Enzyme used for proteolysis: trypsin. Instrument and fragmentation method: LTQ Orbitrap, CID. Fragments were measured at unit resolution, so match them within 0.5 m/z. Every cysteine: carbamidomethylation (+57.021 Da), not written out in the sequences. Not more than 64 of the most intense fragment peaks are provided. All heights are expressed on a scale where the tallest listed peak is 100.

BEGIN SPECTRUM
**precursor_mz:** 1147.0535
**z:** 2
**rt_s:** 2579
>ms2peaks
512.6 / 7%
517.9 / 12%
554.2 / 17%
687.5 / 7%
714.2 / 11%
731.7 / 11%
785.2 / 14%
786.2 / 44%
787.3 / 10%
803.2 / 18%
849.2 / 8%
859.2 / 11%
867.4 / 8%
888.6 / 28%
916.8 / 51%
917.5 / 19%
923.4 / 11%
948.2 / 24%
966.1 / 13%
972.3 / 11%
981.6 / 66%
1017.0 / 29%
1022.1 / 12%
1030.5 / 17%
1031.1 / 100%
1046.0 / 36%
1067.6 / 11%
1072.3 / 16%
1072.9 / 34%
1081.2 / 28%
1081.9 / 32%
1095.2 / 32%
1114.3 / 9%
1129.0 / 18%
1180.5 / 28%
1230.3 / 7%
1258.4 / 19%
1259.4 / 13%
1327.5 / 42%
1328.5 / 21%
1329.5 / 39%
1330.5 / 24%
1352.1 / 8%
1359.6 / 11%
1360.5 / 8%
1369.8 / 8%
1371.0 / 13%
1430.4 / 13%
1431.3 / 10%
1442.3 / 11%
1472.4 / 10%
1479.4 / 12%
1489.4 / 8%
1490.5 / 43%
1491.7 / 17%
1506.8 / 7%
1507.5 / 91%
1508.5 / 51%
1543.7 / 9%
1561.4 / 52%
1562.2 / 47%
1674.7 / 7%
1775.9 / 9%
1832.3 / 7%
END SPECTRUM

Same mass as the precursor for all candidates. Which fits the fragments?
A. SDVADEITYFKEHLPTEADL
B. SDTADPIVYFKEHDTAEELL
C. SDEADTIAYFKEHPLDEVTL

Option C. For the b and y ions, the match counts are 3 for A, 2 for B and 21 for C.

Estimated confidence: near certain
Peak annotations: b5 = 517.9, b7-18 = 714.2, b8-18 = 785.2, y7 = 786.2, y7 isotope = 787.3, b8 = 803.2, b15^2+ = 859.2, y15^2+ = 888.6, b16^2+ = 916.8, y8 = 923.4, b9-18 = 948.2, b9 = 966.1, y17-18^2+ or b17-18^2+ = 972.3, y17^2+ or b17^2+ = 981.6, b18^2+ = 1031.1, y18^2+ = 1046.0, b10-18 = 1095.2, y10 = 1180.5, y11 = 1327.5, y11 isotope = 1328.5, b13-18 = 1489.4, y12 = 1490.5, y12 isotope = 1491.7, b13 = 1507.5, b13 isotope = 1508.5, y13-18 = 1543.7, y14 = 1674.7